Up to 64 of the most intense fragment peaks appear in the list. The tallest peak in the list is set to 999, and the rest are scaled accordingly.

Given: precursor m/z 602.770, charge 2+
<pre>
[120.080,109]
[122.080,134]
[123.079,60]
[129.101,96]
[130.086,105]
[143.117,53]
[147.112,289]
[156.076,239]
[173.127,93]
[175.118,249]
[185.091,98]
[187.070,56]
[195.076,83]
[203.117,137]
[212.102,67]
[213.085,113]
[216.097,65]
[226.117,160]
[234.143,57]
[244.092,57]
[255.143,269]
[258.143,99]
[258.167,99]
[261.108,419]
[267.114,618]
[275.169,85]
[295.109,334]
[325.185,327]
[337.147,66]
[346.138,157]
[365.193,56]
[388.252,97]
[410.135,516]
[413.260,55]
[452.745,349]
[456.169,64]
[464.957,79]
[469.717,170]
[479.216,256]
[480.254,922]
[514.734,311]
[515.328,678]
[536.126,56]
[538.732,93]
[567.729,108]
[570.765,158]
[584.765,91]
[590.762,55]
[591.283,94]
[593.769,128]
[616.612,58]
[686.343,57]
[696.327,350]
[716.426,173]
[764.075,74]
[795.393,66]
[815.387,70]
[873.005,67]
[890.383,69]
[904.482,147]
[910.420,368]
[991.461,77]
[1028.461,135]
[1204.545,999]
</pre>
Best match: M[Oxidation]FDVSEPQVH (99%)
PTMs: oxidation on M1 | Molecular formula: C52H77N13O18S | Monoisotopic mass: 1203.5230 Da | Backbone bonds with an ion: 6 of 9 | Measured neutral mass: 1203.525 Da | Peptide ends: one end was not made by the enzyme | Residues whose order the peaks leave open: M1-F2, S5-E6, P7-Q8
Ion assignments: 120.080 imm F, 156.076 y1, 255.143 y2, 267.114 a2, 295.109 b2, 325.185 internal PQV, 346.138 b3-CH4SO, 365.193 y3-H2O, 410.135 b3, 480.254 y4, 570.765 p-CH4SO++, 591.283 y5-H2O, 696.327 y6, 795.393 y7, 910.420 y8

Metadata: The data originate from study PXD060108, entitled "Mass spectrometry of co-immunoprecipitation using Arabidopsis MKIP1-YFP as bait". Organism of origin: Arabidopsis thaliana. Co-immunoprecipitation with anti-YFP beads coupled to shotgun proteomics was used to identify proteins bound to the plastid protein MKIP1 in Arabidopsis lines expressing MKIP1-YFP, with untransformed wild-type (Col-0) plants as controls. Three independent experiments with multiple replicate plants were analysed separately. Digested with trypsin. The mass spectrometer was Q Exactive. Note that fragments of known charge are reported as if singly charged.